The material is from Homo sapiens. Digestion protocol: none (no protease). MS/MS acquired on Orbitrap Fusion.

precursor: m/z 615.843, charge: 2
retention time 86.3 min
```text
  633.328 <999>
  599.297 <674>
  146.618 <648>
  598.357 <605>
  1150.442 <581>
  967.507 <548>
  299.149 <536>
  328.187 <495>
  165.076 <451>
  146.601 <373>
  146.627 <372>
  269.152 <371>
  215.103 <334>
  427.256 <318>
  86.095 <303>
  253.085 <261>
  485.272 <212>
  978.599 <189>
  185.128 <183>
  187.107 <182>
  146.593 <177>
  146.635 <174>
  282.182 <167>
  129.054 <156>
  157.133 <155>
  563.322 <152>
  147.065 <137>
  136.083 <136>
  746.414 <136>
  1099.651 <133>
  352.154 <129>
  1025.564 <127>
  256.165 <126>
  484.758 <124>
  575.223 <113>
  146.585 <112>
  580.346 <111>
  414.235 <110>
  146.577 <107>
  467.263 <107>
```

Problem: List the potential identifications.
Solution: ALAASALPALVM(ox)S, very strong, 99%

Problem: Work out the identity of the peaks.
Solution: y6+ (633.328), b7+ (598.357), imm(L/I) (86.095), y2+ (253.085), b6+ (485.272), b11+ (978.599), b2+ (185.128), ALP internal (282.182), a2+ (157.133), y7+ (746.414), y3+ (352.154), b3+ (256.165), b7-H2O+ (580.346), b5+ (414.235), b6-H2O+ (467.263)

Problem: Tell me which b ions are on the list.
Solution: b2, b3, b5, b6, b7 and b11.

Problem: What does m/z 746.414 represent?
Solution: The annotation at m/z 746.414 is y7+, which stands for the last 7 residues (LPALVMS), charge 1+.

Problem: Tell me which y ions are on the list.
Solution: y2, y3, y6 and y7.

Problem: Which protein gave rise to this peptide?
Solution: Large ribosomal subunit protein uL4 (RPL4, P36578), residues 127 to 139.